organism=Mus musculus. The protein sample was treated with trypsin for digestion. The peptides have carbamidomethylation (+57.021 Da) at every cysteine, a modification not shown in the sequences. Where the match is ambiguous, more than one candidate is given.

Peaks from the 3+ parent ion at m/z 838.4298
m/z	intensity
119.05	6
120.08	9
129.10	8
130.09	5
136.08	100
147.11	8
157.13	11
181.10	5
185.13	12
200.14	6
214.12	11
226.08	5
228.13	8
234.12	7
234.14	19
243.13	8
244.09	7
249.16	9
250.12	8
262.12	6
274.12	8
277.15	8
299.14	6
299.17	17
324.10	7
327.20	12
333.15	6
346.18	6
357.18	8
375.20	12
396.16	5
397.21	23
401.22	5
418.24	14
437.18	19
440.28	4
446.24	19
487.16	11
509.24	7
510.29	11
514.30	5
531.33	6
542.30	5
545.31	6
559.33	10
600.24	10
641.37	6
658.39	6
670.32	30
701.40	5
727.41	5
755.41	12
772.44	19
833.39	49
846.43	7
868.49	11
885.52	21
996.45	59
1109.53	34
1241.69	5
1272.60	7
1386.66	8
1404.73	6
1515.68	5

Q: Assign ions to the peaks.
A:
  120.08 immonium F
  129.10 y1-18
  130.09 y1-17
  136.08 immonium Y
  147.11 y1
  157.13 a2
  185.13 b2
  200.14 int NI-28
  214.12 int VN
  226.08 int EN-18
  228.13 int NI
  234.12 int NF-28
  234.14 y2
  243.13 int LE
  244.09 int EN
  249.16 int YL-28
  262.12 int NF
  274.12 int CL
  277.15 int YL
  299.17 b3
  324.10 int YC
  327.20 int IVN
  333.15 int ANF
  357.18 int LEN
  375.20 int NFI
  397.21 y3
  418.24 a4
  437.18 int YCL
  440.28 int IVNI
  446.24 b4
  487.16 int YYC
  510.29 y4
  531.33 a5
  542.30 b5-17
  559.33 b5
  600.24 int LYYC
  641.37 b6-17
  658.39 b6
  670.32 y5
  755.41 b7-17
  772.44 b7
  833.39 y6
  868.49 b8-17
  885.52 b8
  996.45 y7
  1109.53 y8
  1241.69 b11
  1272.60 y9
  1515.68 y11

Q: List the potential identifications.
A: LANFIVNILENYLYYCLYSK [99%]

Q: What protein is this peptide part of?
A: UDP-glucuronosyltransferase 1A6 (Ugt1a6, Q64435), residues 209 to 228; it is shared, with other genes numbering 2.

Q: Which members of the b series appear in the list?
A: b2, b3, b4, b5, b6, b7, b8 and b11.

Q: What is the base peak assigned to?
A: The peak at m/z 136.08 belongs to immonium Y, i.e. the immonium ion of tyrosine.